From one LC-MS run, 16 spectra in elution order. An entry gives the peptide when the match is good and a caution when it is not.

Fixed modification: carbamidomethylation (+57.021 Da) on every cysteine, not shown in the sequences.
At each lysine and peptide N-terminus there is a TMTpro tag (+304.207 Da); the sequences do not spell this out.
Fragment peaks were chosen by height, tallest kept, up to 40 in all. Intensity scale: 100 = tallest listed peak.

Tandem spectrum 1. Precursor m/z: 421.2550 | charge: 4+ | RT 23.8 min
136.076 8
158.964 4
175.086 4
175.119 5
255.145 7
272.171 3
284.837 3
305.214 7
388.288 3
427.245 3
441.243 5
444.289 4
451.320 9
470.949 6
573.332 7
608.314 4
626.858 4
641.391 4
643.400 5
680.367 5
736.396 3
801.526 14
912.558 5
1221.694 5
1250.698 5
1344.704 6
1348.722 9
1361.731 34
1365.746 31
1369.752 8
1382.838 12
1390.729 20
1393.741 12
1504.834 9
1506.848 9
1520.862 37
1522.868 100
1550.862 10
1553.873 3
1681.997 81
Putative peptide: REYQPKPR
Posterior probability: 0.90
Chemical formula: C63[13C]14H126N18[15N]4O19; Theoretical neutral mass: 1680.9921 Da; Mass error: -0.7 ppm; Intensity explained: 31%; Bond coverage: 4 of 7
Identified fragments:
136.076 8 immonium Y
158.964 4 n/a
175.086 4 n/a
175.119 5 y1
255.145 7 y2-NH3
272.171 3 y2
284.837 3 n/a
305.214 7 tag ion
388.288 3 n/a
427.245 3 n/a
441.243 5 b4++
444.289 4 n/a
451.320 9 n/a
470.949 6 b6+++
573.332 7 b2-NH3
608.314 4 n/a
626.858 4 n/a
641.391 4 n/a
643.400 5 n/a
680.367 5 n/a
736.396 3 b3-NH3
801.526 14 y4
912.558 5 y5-NH3
1221.694 5 y7
1250.698 5 n/a
1344.704 6 n/a
1348.722 9 n/a
1361.731 34 n/a
1365.746 31 n/a
1369.752 8 n/a
1382.838 12 n/a
1390.729 20 n/a
1393.741 12 n/a
1504.834 9 n/a
1506.848 9 n/a
1520.862 37 n/a
1522.868 100 n/a
1550.862 10 n/a
1553.873 3 n/a
1681.997 81 precursor

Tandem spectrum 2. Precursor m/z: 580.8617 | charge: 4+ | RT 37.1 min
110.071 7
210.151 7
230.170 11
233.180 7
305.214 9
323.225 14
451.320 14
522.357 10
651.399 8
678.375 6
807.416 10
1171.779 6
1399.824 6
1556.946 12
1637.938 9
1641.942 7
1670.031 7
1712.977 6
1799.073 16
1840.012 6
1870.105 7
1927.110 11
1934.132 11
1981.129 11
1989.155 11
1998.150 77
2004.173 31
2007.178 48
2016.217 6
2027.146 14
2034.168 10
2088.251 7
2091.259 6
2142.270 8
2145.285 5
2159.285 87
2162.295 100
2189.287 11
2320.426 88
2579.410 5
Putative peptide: KKEEELEAK
Posterior probability: 0.90
Chemical formula: C79[13C]28H182N16[15N]8O30; Theoretical neutral mass: 2319.4156 Da; Mass error: +0.9 ppm; Intensity explained: 23%; Bond coverage: 4 of 8
Identified fragments:
110.071 7 n/a
210.151 7 n/a
230.170 11 n/a
233.180 7 n/a
305.214 9 tag ion
323.225 14 n/a
451.320 14 y1
522.357 10 y2
651.399 8 y3
678.375 6 n/a
807.416 10 n/a
1171.779 6 n/a
1399.824 6 n/a
1556.946 12 b5
1637.938 9 n/a
1641.942 7 n/a
1670.031 7 b6
1712.977 6 n/a
1799.073 16 b7
1840.012 6 n/a
1870.105 7 b8
1927.110 11 n/a
1934.132 11 n/a
1981.129 11 n/a
1989.155 11 n/a
1998.150 77 n/a
2004.173 31 n/a
2007.178 48 n/a
2016.217 6 n/a
2027.146 14 n/a
2034.168 10 n/a
2088.251 7 n/a
2091.259 6 n/a
2142.270 8 n/a
2145.285 5 n/a
2159.285 87 n/a
2162.295 100 n/a
2189.287 11 n/a
2320.426 88 precursor
2579.410 5 n/a

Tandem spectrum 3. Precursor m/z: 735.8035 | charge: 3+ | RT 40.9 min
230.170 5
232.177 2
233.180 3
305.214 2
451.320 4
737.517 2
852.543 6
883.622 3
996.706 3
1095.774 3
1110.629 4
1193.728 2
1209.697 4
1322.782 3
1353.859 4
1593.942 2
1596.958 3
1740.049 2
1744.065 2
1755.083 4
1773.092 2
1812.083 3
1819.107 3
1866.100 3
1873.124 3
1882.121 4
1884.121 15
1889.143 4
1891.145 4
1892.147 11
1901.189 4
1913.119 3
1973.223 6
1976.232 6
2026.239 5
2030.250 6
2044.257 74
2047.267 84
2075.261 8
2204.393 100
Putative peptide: KDEEVLKK
Posterior probability: 0.90
Chemical formula: C75[13C]28H177N15[15N]8O27; Theoretical neutral mass: 2204.3886 Da; Mass error: +0.0 ppm; Intensity explained: 10%; Bond coverage: 6 of 7
Identified fragments:
230.170 5 n/a
232.177 2 n/a
233.180 3 n/a
305.214 2 tag ion
451.320 4 y1
737.517 2 b1
852.543 6 b2
883.622 3 y2
996.706 3 y3
1095.774 3 y4
1110.629 4 b4
1193.728 2 n/a
1209.697 4 b5
1322.782 3 b6
1353.859 4 y6
1593.942 2 n/a
1596.958 3 n/a
1740.049 2 n/a
1744.065 2 n/a
1755.083 4 b7
1773.092 2 n/a
1812.083 3 n/a
1819.107 3 n/a
1866.100 3 n/a
1873.124 3 n/a
1882.121 4 n/a
1884.121 15 n/a
1889.143 4 n/a
1891.145 4 n/a
1892.147 11 n/a
1901.189 4 n/a
1913.119 3 n/a
1973.223 6 n/a
1976.232 6 n/a
2026.239 5 n/a
2030.250 6 n/a
2044.257 74 n/a
2047.267 84 n/a
2075.261 8 n/a
2204.393 100 n/a

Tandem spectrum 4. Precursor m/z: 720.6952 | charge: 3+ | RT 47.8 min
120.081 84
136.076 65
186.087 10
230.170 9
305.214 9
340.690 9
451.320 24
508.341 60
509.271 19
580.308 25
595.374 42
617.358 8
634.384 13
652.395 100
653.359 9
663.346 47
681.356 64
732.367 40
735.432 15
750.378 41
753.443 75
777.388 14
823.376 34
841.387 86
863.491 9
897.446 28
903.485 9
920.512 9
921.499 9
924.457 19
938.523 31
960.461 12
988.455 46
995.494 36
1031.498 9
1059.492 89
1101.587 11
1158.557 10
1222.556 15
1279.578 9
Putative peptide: GM[Oxidation]ATCFAYGQTGSGK
Posterior probability: 0.99
Chemical formula: C80[13C]14H148N20[15N]4O29S2; Theoretical neutral mass: 2159.0637 Da; Mass error: +0.1 ppm; Intensity explained: 89%; Bond coverage: 13 of 14
Identified fragments:
120.081 84 immonium F
136.076 65 immonium Y
186.087 10 int(GQ)
230.170 9 n/a
305.214 9 tag ion
340.690 9 n/a
451.320 24 y1
508.341 60 y2
509.271 19 b2
580.308 25 b3
595.374 42 y3
617.358 8 b4-CH4SO
634.384 13 y4-H2O
652.395 100 y4
653.359 9 a4
663.346 47 b4-H2O
681.356 64 b4
732.367 40 n/a
735.432 15 y5-H2O
750.378 41 n/a
753.443 75 y5
777.388 14 b5-CH4SO
823.376 34 b5-H2O
841.387 86 b5
863.491 9 y6-H2O
897.446 28 n/a
903.485 9 n/a
920.512 9 y7-H2O
921.499 9 y7-NH3
924.457 19 b6-CH4SO
938.523 31 y7
960.461 12 a6
988.455 46 b6
995.494 36 b7-CH4SO
1031.498 9 a7
1059.492 89 b7
1101.587 11 y8
1158.557 10 b8-CH4SO
1222.556 15 b8
1279.578 9 b9

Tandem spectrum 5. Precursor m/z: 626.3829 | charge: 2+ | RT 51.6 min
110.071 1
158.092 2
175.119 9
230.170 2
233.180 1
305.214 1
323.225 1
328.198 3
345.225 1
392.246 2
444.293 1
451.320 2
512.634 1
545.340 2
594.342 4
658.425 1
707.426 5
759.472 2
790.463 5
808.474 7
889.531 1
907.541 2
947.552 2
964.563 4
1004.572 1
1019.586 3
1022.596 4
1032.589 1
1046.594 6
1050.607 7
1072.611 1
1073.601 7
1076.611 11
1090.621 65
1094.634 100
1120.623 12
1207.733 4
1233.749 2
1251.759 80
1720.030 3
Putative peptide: STTITVGLR
Posterior probability: 0.90
Chemical formula: C48[13C]7H99N13[15N]2O17; Theoretical neutral mass: 1250.7519 Da; Mass error: -0.5 ppm; Intensity explained: 36%; Bond coverage: 8 of 8
Identified fragments:
110.071 1 n/a
158.092 2 y1-NH3
175.119 9 y1
230.170 2 n/a
233.180 1 n/a
305.214 1 tag ion
323.225 1 n/a
328.198 3 y3-NH3
345.225 1 y3
392.246 2 b1
444.293 1 y4
451.320 2 n/a
512.634 1 n/a
545.340 2 y5
594.342 4 b3
658.425 1 y6
707.426 5 b4
759.472 2 y7
790.463 5 b5-H2O
808.474 7 b5
889.531 1 b6-H2O
907.541 2 b6
947.552 2 n/a
964.563 4 b7
1004.572 1 n/a
1019.586 3 n/a
1022.596 4 n/a
1032.589 1 n/a
1046.594 6 n/a
1050.607 7 n/a
1072.611 1 n/a
1073.601 7 n/a
1076.611 11 n/a
1090.621 65 n/a
1094.634 100 n/a
1120.623 12 n/a
1207.733 4 n/a
1233.749 2 n/a
1251.759 80 precursor
1720.030 3 n/a

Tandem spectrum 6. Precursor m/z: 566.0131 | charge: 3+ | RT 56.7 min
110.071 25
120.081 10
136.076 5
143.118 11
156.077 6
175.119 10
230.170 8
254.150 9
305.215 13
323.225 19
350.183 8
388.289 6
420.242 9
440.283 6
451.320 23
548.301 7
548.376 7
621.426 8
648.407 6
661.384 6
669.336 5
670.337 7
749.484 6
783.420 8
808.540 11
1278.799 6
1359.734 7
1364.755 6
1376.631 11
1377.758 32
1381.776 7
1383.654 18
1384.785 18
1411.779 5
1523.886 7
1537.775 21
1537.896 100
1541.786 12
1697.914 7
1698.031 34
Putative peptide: DQIIDSLKR
Posterior probability: 0.90
Chemical formula: C62[13C]14H132N16[15N]4O22; Theoretical neutral mass: 1695.0176 Da; Mass error: -0.1 ppm; Intensity explained: 9%; Bond coverage: 4 of 8
Identified fragments:
110.071 25 n/a
120.081 10 n/a
136.076 5 n/a
143.118 11 n/a
156.077 6 n/a
175.119 10 y1
230.170 8 n/a
254.150 9 n/a
305.215 13 tag ion
323.225 19 n/a
350.183 8 n/a
388.289 6 n/a
420.242 9 b1
440.283 6 n/a
451.320 23 n/a
548.301 7 b2
548.376 7 n/a
621.426 8 n/a
648.407 6 n/a
661.384 6 b3
669.336 5 n/a
670.337 7 n/a
749.484 6 n/a
783.420 8 n/a
808.540 11 n/a
1278.799 6 n/a
1359.734 7 n/a
1364.755 6 n/a
1376.631 11 n/a
1377.758 32 n/a
1381.776 7 n/a
1383.654 18 n/a
1384.785 18 n/a
1411.779 5 n/a
1523.886 7 n/a
1537.775 21 n/a
1537.896 100 n/a
1541.786 12 n/a
1697.914 7 n/a
1698.031 34 n/a

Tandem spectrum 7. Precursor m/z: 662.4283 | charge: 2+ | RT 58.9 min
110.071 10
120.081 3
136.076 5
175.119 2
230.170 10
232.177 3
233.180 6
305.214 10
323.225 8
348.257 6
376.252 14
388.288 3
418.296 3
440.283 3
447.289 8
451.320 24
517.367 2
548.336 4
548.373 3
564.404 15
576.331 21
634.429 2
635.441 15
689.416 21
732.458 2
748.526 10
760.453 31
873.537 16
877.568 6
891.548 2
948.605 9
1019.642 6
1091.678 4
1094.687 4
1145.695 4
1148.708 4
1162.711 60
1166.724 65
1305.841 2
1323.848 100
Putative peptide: AAELALK
Posterior probability: 0.45
Lower-ranked matches: AAELAIK 0.45
I/L variants: identical fragment masses.
Identified fragments for the leading candidate:
110.071 10 n/a
120.081 3 n/a
136.076 5 n/a
175.119 2 n/a
230.170 10 n/a
232.177 3 n/a
233.180 6 n/a
305.214 10 tag ion
323.225 8 n/a
348.257 6 a1
376.252 14 b1
388.288 3 n/a
418.296 3 n/a
440.283 3 n/a
447.289 8 b2
451.320 24 y1
517.367 2 n/a
548.336 4 a3
548.373 3 n/a
564.404 15 y2
576.331 21 b3
634.429 2 n/a
635.441 15 y3
689.416 21 b4
732.458 2 a5
748.526 10 y4
760.453 31 b5
873.537 16 b6
877.568 6 y5
891.548 2 n/a
948.605 9 y6
1019.642 6 n/a
1091.678 4 n/a
1094.687 4 n/a
1145.695 4 n/a
1148.708 4 n/a
1162.711 60 n/a
1166.724 65 n/a
1305.841 2 n/a
1323.848 100 precursor

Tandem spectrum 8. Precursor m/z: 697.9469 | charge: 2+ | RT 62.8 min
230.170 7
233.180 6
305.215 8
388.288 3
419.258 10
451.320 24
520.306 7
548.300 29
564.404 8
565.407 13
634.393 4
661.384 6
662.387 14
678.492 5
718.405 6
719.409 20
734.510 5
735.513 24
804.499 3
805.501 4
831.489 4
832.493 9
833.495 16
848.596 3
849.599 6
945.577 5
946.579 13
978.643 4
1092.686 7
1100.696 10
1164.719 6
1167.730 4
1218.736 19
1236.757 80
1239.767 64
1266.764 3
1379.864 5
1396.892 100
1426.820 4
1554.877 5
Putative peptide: NEIGILK
Posterior probability: 0.99
Chemical formula: C51[13C]14H113N11[15N]4O17; Theoretical neutral mass: 1393.8790 Da; Mass error: +0.2 ppm; Intensity explained: 19%; Bond coverage: 6 of 6
Identified fragments:
230.170 7 n/a
233.180 6 n/a
305.215 8 tag ion
388.288 3 n/a
419.258 10 b1
451.320 24 y1
520.306 7 a2
548.300 29 b2
564.404 8 y2
565.407 13 n/a
634.393 4 n/a
661.384 6 b3
662.387 14 n/a
678.492 5 n/a
718.405 6 b4
719.409 20 n/a
734.510 5 y4
735.513 24 n/a
804.499 3 n/a
805.501 4 n/a
831.489 4 b5
832.493 9 n/a
833.495 16 n/a
848.596 3 n/a
849.599 6 n/a
945.577 5 n/a
946.579 13 n/a
978.643 4 n/a
1092.686 7 n/a
1100.696 10 n/a
1164.719 6 n/a
1167.730 4 n/a
1218.736 19 n/a
1236.757 80 n/a
1239.767 64 n/a
1266.764 3 n/a
1379.864 5 n/a
1396.892 100 n/a
1426.820 4 n/a
1554.877 5 n/a

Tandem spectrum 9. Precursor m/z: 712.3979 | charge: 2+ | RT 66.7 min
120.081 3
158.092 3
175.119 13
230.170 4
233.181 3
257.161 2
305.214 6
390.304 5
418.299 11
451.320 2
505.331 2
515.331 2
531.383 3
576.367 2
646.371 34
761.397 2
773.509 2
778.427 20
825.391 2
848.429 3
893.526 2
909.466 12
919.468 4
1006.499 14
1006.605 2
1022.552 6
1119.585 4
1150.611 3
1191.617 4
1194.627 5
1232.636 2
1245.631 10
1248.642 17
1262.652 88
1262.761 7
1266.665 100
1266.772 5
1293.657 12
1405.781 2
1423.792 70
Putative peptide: LSASDMLQVR
Posterior probability: 0.99
Chemical formula: C54[13C]7H107N15[15N]2O19S; Theoretical neutral mass: 1422.7825 Da; Mass error: -0.9 ppm; Intensity explained: 44%; Bond coverage: 9 of 9
Identified fragments:
120.081 3 n/a
158.092 3 y1-NH3
175.119 13 y1
230.170 4 n/a
233.181 3 n/a
257.161 2 y2-NH3
305.214 6 tag ion
390.304 5 a1
418.299 11 b1
451.320 2 n/a
505.331 2 b2
515.331 2 y4
531.383 3 n/a
576.367 2 b3
646.371 34 y5
761.397 2 y6
773.509 2 n/a
778.427 20 b5
825.391 2 n/a
848.429 3 y7
893.526 2 n/a
909.466 12 b6
919.468 4 y8
1006.499 14 y9
1006.605 2 n/a
1022.552 6 b7
1119.585 4 n/a
1150.611 3 b8
1191.617 4 n/a
1194.627 5 n/a
1232.636 2 n/a
1245.631 10 n/a
1248.642 17 n/a
1262.652 88 n/a
1262.761 7 n/a
1266.665 100 n/a
1266.772 5 n/a
1293.657 12 n/a
1405.781 2 n/a
1423.792 70 precursor

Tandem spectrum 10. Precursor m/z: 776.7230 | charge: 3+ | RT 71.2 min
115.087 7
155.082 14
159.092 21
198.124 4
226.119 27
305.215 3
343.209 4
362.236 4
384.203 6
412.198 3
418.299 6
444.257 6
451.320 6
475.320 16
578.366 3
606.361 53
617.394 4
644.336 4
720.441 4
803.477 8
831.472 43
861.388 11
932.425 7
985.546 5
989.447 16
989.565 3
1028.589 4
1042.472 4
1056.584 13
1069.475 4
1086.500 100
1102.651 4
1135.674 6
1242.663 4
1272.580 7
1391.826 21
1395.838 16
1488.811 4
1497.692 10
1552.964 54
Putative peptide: GIMPQPGAWPGAGCAETPAR
Posterior probability: 0.99
Chemical formula: C95[13C]7H159N27[15N]2O29S2; Theoretical neutral mass: 2327.1475 Da; Mass error: -0.2 ppm; Intensity explained: 73%; Bond coverage: 13 of 19
Identified fragments:
115.087 7 n/a
155.082 14 int(PG)
159.092 21 immonium W
198.124 4 int(PQ-CO)
226.119 27 int(PQ)
305.215 3 tag ion
343.209 4 y3
362.236 4 b1
384.203 6 n/a
412.198 3 int(PGAW)
418.299 6 n/a
444.257 6 y4
451.320 6 n/a
475.320 16 b2
578.366 3 a3
606.361 53 b3
617.394 4 n/a
644.336 4 y6
720.441 4 n/a
803.477 8 a5
831.472 43 b5
861.388 11 y8
932.425 7 y9
985.546 5 b7
989.447 16 y10
989.565 3 n/a
1028.589 4 a8
1042.472 4 n/a
1056.584 13 b8
1069.475 4 y11-NH3
1086.500 100 y11
1102.651 4 n/a
1135.674 6 n/a
1242.663 4 b9
1272.580 7 y12
1391.826 21 n/a
1395.838 16 n/a
1488.811 4 n/a
1497.692 10 y15
1552.964 54 n/a

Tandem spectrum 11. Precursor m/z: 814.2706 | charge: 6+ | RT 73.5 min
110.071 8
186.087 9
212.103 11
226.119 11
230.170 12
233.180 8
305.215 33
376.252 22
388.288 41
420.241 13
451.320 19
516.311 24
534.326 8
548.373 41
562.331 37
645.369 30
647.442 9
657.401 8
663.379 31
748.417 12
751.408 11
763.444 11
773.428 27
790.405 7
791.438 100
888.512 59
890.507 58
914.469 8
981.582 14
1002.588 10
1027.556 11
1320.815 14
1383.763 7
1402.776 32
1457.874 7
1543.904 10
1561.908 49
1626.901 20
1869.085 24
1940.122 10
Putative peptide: AWTQVLLGQAEDKAEVDM[Oxidation]DTDAPQVSHKPGGEPK
Posterior probability: 0.90
Chemical formula: C189[13C]28H347N47[15N]8O68S; Theoretical neutral mass: 4879.5808 Da; Mass error: -0.2 ppm; Intensity explained: 68%; Bond coverage: 12 of 33
Identified fragments:
110.071 8 immonium H
186.087 9 int(GQ)
212.103 11 int(PGG)
226.119 11 int(PQ)
230.170 12 n/a
233.180 8 n/a
305.215 33 tag ion
376.252 22 b1
388.288 41 n/a
420.241 13 n/a
451.320 19 y1
516.311 24 n/a
534.326 8 n/a
548.373 41 y2
562.331 37 b2
645.369 30 b3-H2O
647.442 9 n/a
657.401 8 int(SHK)
663.379 31 b3
748.417 12 int(AEDK)
751.408 11 n/a
763.444 11 a4
773.428 27 b4-H2O
790.405 7 n/a
791.438 100 b4
888.512 59 y6
890.507 58 b5
914.469 8 n/a
981.582 14 int(PQVSHK)
1002.588 10 n/a
1027.556 11 n/a
1320.815 14 y7
1383.763 7 n/a
1402.776 32 n/a
1457.874 7 y8
1543.904 10 n/a
1561.908 49 n/a
1626.901 20 n/a
1869.085 24 y12
1940.122 10 y13

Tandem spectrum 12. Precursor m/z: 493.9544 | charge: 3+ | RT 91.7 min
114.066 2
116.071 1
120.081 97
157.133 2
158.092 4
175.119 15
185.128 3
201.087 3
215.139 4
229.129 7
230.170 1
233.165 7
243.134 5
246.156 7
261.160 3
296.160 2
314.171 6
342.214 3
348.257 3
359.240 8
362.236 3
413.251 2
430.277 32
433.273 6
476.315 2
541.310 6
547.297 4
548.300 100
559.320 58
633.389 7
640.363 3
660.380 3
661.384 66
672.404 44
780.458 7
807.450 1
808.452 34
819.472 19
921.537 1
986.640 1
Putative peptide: GADIFLEALAR
Posterior probability: 0.99
Chemical formula: C61[13C]7H111N15[15N]2O19; Theoretical neutral mass: 1478.8418 Da; Mass error: -0.3 ppm; Intensity explained: 96%; Bond coverage: 10 of 10
Identified fragments:
114.066 2 n/a
116.071 1 n/a
120.081 97 immonium F
157.133 2 int(AL-CO)
158.092 4 y1-NH3
175.119 15 y1
185.128 3 int(AL)
201.087 3 int(EA)
215.139 4 int(LE-CO)
229.129 7 y2-NH3
230.170 1 n/a
233.165 7 int(IF-CO)
243.134 5 int(LE)
246.156 7 y2
261.160 3 int(IF)
296.160 2 int(LEA-H2O)
314.171 6 int(LEA)
342.214 3 y3-NH3
348.257 3 n/a
359.240 8 y3
362.236 3 b1
413.251 2 y4-NH3
430.277 32 y4
433.273 6 b2
476.315 2 n/a
541.310 6 y5-H2O
547.297 4 n/a
548.300 100 b3
559.320 58 y5
633.389 7 a4
640.363 3 n/a
660.380 3 n/a
661.384 66 b4
672.404 44 y6
780.458 7 a5
807.450 1 n/a
808.452 34 b5
819.472 19 y7
921.537 1 b6
986.640 1 n/a

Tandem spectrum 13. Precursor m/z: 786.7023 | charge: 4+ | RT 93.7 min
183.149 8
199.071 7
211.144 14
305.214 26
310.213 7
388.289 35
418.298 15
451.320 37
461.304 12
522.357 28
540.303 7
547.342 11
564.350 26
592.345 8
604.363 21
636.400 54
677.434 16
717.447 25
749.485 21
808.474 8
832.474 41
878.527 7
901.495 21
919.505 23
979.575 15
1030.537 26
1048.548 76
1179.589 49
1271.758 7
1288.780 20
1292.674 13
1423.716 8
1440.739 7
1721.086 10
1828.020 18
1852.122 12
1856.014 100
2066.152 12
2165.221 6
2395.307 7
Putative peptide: IEGLDSEMIMKPLVTEINAK
Posterior probability: 0.99
Chemical formula: C121[13C]21H242N26[15N]6O41S2; Theoretical neutral mass: 3142.7803 Da; Mass error: -0.1 ppm; Intensity explained: 92%; Bond coverage: 18 of 19
Identified fragments:
183.149 8 int(PL-CO)
199.071 7 n/a
211.144 14 int(PL)
305.214 26 tag ion
310.213 7 int(PLV)
388.289 35 n/a
418.298 15 b1
451.320 37 y1
461.304 12 n/a
522.357 28 y2
540.303 7 int(PLVTE)
547.342 11 b2
564.350 26 int(MK)
592.345 8 n/a
604.363 21 b3
636.400 54 y3
677.434 16 int(IMK)
717.447 25 b4
749.485 21 y4
808.474 8 int(MIMK)
832.474 41 b5
878.527 7 y5
901.495 21 b6-H2O
919.505 23 b6
979.575 15 y6
1030.537 26 b7-H2O
1048.548 76 b7
1179.589 49 b8
1271.758 7 y9-NH3
1288.780 20 y9
1292.674 13 b9
1423.716 8 b10
1440.739 7 n/a
1721.086 10 y10
1828.020 18 a11
1852.122 12 y11
1856.014 100 b11
2066.152 12 b13
2165.221 6 b14
2395.307 7 b16

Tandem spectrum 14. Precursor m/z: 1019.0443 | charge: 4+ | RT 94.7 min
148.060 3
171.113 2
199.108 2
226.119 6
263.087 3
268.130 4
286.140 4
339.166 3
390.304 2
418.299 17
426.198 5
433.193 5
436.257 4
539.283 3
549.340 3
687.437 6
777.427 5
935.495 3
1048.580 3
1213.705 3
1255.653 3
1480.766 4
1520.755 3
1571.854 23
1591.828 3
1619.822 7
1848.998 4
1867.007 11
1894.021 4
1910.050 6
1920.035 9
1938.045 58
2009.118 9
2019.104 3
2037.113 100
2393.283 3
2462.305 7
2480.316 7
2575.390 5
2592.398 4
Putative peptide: LPTAPCIRPSSSPPTAVPTSASLPQPILSNQGILGDE
Posterior probability: 0.90
Chemical formula: C172[13C]7H295N45[15N]2O58S; Theoretical neutral mass: 4072.1475 Da; Mass error: +0.1 ppm; Intensity explained: 90%; Bond coverage: 14 of 36
Identified fragments:
148.060 3 y1
171.113 2 int(AV)
199.108 2 int(PT)
226.119 6 int(PQ)
263.087 3 y2
268.130 4 int(PTS-H2O)
286.140 4 int(PTS)
339.166 3 n/a
390.304 2 a1
418.299 17 b1
426.198 5 n/a
433.193 5 y4
436.257 4 int(LPQP)
539.283 3 n/a
549.340 3 int(PQPIL)
687.437 6 b4
777.427 5 b12-H2O++
935.495 3 n/a
1048.580 3 n/a
1213.705 3 b8
1255.653 3 y12
1480.766 4 y14
1520.755 3 n/a
1571.854 23 b12
1591.828 3 n/a
1619.822 7 n/a
1848.998 4 b15-H2O
1867.007 11 b15
1894.021 4 n/a
1910.050 6 a16
1920.035 9 b16-H2O
1938.045 58 b16
2009.118 9 a17
2019.104 3 b17-H2O
2037.113 100 b17
2393.283 3 b21
2462.305 7 b22-H2O
2480.316 7 b22
2575.390 5 b23-H2O
2592.398 4 n/a

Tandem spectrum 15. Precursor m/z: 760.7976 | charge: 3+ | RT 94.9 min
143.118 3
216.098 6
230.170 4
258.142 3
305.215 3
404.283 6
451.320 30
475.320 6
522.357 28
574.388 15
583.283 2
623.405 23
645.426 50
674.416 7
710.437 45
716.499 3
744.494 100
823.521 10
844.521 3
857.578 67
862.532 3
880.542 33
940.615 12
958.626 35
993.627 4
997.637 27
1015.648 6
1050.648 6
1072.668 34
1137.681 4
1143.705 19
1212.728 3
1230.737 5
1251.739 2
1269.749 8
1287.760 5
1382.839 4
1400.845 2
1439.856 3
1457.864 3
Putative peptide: GLVAVITGGASGLGLSTAK
Posterior probability: 0.99
Chemical formula: C89[13C]14H180N22[15N]4O30; Theoretical neutral mass: 2279.3710 Da; Mass error: -0.0 ppm; Intensity explained: 95%; Bond coverage: 17 of 18
Identified fragments:
143.118 3 n/a
216.098 6 int(TGG)
230.170 4 n/a
258.142 3 n/a
305.215 3 tag ion
404.283 6 n/a
451.320 30 y1
475.320 6 b2
522.357 28 y2
574.388 15 b3
583.283 2 n/a
623.405 23 y3
645.426 50 b4
674.416 7 n/a
710.437 45 y4
716.499 3 a5
744.494 100 b5
823.521 10 y5
844.521 3 n/a
857.578 67 b6
862.532 3 y6-H2O
880.542 33 y6
940.615 12 b7-H2O
958.626 35 b7
993.627 4 y7
997.637 27 b8-H2O
1015.648 6 b8
1050.648 6 y8
1072.668 34 b9
1137.681 4 y9
1143.705 19 b10
1212.728 3 b11-H2O
1230.737 5 b11
1251.739 2 n/a
1269.749 8 b12-H2O
1287.760 5 b12
1382.839 4 b13-H2O
1400.845 2 b13
1439.856 3 b14-H2O
1457.864 3 b14

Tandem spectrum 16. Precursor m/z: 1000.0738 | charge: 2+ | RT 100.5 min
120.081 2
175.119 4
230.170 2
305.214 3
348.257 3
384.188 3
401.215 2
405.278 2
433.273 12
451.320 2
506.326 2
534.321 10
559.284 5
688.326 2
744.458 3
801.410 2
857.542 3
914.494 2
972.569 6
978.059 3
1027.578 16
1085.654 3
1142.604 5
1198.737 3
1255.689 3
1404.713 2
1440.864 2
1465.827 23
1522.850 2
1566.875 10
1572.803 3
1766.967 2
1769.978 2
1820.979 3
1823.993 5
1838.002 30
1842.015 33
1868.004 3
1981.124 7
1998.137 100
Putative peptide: QTPLIDLLLEASPER
Posterior probability: 0.99
Chemical formula: C83[13C]7H152N20[15N]2O28; Theoretical neutral mass: 1998.1322 Da; Mass error: +0.4 ppm; Intensity explained: 38%; Bond coverage: 11 of 14
Identified fragments:
120.081 2 n/a
175.119 4 y1
230.170 2 n/a
305.214 3 tag ion
348.257 3 n/a
384.188 3 y3-NH3
401.215 2 y3
405.278 2 a1
433.273 12 b1
451.320 2 n/a
506.326 2 a2
534.321 10 b2
559.284 5 y5
688.326 2 y6
744.458 3 b4
801.410 2 y7
857.542 3 b5
914.494 2 y8
972.569 6 b6
978.059 3 n/a
1027.578 16 y9
1085.654 3 b7
1142.604 5 y10
1198.737 3 b8
1255.689 3 y11
1404.713 2 n/a
1440.864 2 b10
1465.827 23 y13
1522.850 2 n/a
1566.875 10 y14
1572.803 3 n/a
1766.967 2 n/a
1769.978 2 n/a
1820.979 3 n/a
1823.993 5 n/a
1838.002 30 n/a
1842.015 33 n/a
1868.004 3 n/a
1981.124 7 n/a
1998.137 100 n/a

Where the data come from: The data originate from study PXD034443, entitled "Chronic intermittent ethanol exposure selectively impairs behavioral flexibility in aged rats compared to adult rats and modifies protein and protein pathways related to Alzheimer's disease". Origin (species): Rattus norvegicus. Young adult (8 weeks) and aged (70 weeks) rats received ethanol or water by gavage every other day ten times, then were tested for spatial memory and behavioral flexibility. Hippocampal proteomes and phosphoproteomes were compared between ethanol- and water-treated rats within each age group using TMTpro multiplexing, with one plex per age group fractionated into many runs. The sample: material: hippocampus; time: aged (70 weeks old at start); tmt mix: ethanol gavage and water gavage rats; fraction: 7. Peptides were generated by digestion with trypsin. Measurements were performed with Q Exactive HF as the instrument.